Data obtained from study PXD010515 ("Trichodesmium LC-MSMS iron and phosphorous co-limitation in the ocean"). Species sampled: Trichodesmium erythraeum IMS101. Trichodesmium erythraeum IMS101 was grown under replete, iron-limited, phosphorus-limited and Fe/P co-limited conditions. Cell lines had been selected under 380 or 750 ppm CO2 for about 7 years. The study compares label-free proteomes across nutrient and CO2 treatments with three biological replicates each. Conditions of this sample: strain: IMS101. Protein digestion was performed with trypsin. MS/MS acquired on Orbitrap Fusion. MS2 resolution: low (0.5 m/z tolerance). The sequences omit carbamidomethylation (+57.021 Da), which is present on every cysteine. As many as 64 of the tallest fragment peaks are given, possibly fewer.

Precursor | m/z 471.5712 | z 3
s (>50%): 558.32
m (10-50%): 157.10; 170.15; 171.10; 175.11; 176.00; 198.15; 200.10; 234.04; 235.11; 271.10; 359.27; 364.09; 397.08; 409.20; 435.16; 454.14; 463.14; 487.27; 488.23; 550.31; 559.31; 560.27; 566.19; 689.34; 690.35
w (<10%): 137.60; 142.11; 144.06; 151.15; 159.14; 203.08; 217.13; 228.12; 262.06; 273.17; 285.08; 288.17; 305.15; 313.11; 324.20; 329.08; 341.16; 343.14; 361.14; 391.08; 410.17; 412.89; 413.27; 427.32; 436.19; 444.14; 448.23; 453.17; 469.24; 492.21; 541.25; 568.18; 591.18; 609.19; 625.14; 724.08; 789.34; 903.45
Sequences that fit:
1. NFFTDVMAQALR 0.99
Mods: none
Error: -0.0 ppm
Bond coverage: 10 of 11
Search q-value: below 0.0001
Protein: Cob(I)yrinic acid a,c-diamide adenosyltransferase (Tery_2088, Q113J6)
Residues the ladder does not order: N1-F2
Assignments: y(1)-H2O (157.10), y(1) (175.11), a(2) (234.04), b(2) (262.06), y(2) (288.17), y(3)-H2O (341.16), y(3) (359.27), b(3)-H2O (391.08), b(3) (409.20), b(3) 13C (410.17), y(4)-H2O (469.24), y(4) (487.27), y(4) 13C (488.23), b(4)-H2O (492.21), y(5) (558.32), y(5) 13C (559.31), b(5) (625.14), y(6) (689.34), y(6) 13C (690.35), y(8) (903.45)